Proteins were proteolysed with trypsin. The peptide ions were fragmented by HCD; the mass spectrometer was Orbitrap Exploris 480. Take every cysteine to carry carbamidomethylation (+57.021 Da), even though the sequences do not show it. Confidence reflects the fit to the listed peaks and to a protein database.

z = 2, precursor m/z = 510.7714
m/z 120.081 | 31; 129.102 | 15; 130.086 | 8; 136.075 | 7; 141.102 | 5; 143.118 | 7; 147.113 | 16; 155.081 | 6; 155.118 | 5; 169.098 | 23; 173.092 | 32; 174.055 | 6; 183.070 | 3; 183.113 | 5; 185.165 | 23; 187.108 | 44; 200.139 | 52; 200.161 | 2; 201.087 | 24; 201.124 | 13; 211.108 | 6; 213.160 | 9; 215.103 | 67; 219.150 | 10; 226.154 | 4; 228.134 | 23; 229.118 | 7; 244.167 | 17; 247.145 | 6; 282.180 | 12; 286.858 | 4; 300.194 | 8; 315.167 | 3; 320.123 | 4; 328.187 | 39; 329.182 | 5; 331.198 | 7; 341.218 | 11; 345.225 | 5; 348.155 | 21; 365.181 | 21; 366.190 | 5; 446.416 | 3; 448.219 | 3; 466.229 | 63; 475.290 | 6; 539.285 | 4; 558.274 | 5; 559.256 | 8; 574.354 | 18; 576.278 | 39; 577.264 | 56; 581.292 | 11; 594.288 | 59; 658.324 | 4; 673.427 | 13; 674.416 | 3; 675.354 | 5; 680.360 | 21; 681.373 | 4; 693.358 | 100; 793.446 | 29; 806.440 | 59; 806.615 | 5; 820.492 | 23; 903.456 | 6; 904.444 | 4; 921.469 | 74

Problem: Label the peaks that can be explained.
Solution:
y5: 693.358
y7: 921.469
b2: 215.103
y3: 466.229
y4: 594.288
y6: 806.440
y4-NH3: 577.264
internal VQ-CO: 200.139
a2: 187.108
b3: 328.187
y4-H2O: 576.278
internal IV-CO: 185.165
internal VQ: 228.134
y2: 365.181
y2-NH3: 348.155
y1: 147.113
y1-H2O: 129.102
internal DI-CO: 201.124
internal IVQ: 341.218
internal IV: 213.160
y1-NH3: 130.086
a3: 300.194
internal DI: 229.118
y7-H2O: 903.456
internal VQT: 329.182
y7-NH3: 904.444
internal TW(diox): 320.123
y3-H2O: 448.219

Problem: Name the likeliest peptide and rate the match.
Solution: VDIVQTW(diox)K, fairly confident, 90%